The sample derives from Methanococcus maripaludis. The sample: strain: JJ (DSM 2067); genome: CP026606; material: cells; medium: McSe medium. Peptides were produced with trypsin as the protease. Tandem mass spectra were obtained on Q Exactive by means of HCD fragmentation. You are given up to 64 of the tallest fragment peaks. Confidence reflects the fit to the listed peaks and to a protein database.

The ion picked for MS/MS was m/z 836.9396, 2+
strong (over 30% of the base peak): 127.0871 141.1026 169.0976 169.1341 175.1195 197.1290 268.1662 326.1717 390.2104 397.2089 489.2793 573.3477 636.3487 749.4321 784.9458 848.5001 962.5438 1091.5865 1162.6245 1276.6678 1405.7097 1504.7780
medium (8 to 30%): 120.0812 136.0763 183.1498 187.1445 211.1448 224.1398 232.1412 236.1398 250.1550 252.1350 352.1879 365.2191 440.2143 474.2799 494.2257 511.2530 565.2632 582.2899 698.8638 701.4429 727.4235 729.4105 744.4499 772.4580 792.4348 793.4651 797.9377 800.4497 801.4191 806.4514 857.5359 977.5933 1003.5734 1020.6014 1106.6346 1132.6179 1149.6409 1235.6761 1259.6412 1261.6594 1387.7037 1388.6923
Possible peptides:
1. APVENAENVLFVGTGR (0.99)
PTMs: none
Intensity explained: 72%
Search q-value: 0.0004
Precursor neutral mass: 1671.865 Da
Annotated peaks:
imm. F 120.0812
a2 141.1026
b2 169.0976
internal PV-CO 169.1341
y1 175.1195
internal PV 197.1290
y2 232.1412
b3-H2O 250.1550
b3 268.1662
internal PVE 326.1717
y4 390.2104
b4 397.2089
internal PVEN 440.2143
y5 489.2793
b5-NH3 494.2257
b5 511.2530
b6-NH3 565.2632
b6 582.2899
y6 636.3487
y7 749.4321
y15 2+ 801.4191
y8 848.5001
y9 962.5438
y10 1091.5865
y11 1162.6245
y12-NH3 1259.6412
y12 1276.6678
y13-H2O 1387.7037
y13-NH3 1388.6923
y13 1405.7097
y14 1504.7780